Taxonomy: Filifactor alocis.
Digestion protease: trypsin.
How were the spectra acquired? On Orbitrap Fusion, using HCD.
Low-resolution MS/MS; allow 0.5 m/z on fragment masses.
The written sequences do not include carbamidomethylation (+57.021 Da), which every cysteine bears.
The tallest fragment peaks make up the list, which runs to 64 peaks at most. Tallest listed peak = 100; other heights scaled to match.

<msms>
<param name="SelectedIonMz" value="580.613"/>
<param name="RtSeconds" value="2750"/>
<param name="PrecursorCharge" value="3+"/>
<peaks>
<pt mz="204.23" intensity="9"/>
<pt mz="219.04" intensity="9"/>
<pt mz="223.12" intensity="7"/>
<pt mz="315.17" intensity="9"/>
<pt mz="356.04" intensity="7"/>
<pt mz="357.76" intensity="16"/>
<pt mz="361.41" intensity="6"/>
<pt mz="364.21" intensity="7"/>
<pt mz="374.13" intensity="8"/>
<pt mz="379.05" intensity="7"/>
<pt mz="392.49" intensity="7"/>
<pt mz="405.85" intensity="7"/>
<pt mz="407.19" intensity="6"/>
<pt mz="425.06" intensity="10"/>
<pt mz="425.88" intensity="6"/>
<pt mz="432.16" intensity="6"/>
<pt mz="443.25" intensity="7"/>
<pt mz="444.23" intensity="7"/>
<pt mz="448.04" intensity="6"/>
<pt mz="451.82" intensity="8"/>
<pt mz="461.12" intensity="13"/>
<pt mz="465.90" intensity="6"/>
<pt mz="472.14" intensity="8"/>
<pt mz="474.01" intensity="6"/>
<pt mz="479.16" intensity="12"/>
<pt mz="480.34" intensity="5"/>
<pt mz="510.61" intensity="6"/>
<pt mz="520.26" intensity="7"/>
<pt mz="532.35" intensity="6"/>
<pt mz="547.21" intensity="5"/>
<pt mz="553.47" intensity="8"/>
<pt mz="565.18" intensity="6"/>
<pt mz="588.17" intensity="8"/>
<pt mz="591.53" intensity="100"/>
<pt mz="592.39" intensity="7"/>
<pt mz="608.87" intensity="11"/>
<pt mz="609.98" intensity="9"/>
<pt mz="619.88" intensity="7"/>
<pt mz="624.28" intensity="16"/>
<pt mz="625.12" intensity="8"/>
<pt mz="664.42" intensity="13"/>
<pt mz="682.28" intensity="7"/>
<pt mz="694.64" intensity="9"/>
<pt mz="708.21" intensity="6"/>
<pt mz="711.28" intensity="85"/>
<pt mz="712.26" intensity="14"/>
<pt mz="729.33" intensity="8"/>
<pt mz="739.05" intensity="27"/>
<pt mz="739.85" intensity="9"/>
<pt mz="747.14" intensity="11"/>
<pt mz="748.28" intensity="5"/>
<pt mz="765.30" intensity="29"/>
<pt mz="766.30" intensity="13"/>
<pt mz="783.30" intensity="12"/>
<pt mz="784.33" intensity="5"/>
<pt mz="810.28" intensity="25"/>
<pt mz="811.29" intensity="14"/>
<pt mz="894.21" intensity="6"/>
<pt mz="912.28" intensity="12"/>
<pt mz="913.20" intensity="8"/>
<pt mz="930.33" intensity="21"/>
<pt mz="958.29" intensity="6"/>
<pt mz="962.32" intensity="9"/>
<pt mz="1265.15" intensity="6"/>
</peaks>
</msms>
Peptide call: ETGHTGVTFVSYQEGK
Assignment confidence: secure, 99%
Calculated monoisotopic mass: 1738.8162 Da
Intensity explained: 43%
From protein: Amidinotransferase family protein (HMPREF0389_00349, D6GRZ3)
Residues: 174-189
Neutral mass: 1738.817 Da
Order not fixed by the main ion series: E1-H4, T5-V7, Q13-K16
Fragment matches:
ion	m/z
y2 or b4-H2O^2	204.23
y3-H2O	315.17
b4-H2O	407.19
b4	425.06
y4	461.12
y8^2	479.16
b6-H2O	565.18
y5	624.28
y5+i	625.12
b7	682.28
y6	711.28
y6+i	712.26
b8-H2O	765.30
b8-H2O+i	766.30
b8	783.30
b8+i	784.33
y7	810.28
y7+i	811.29
b9-H2O	912.28
b9-H2O+i	913.20
b9	930.33